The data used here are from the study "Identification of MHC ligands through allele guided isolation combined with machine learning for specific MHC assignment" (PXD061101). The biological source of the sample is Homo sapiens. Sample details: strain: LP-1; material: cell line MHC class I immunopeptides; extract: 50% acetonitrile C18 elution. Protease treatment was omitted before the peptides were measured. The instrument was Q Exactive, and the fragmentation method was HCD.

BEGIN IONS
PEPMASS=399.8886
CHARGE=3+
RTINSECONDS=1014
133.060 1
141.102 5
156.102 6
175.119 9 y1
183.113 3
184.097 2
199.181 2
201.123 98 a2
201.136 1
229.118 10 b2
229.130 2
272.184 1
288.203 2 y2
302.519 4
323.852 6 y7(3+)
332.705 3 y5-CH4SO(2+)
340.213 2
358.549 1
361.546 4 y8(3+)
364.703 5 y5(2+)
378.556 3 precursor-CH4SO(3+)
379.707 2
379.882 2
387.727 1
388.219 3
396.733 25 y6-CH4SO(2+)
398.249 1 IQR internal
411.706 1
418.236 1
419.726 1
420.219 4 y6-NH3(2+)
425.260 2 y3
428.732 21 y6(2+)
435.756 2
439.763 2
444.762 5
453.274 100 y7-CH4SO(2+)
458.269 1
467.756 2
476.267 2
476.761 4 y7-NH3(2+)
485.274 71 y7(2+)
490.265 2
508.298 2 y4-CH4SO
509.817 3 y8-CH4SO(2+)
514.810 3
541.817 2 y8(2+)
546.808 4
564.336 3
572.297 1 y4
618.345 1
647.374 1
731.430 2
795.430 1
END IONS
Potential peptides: {"DIIQRM(ox)HLR": "99%"}
Modifications: oxidation on M6
Chemical formula: C50H88N18O14S
Explained intensity: 84%
Bonds covered: 8 of 8
Protein match: Guanine nucleotide-binding protein G(s) subunit alpha isoforms short (GNAS, P63092)
Residues: 381-389
Stretches of unproven order: none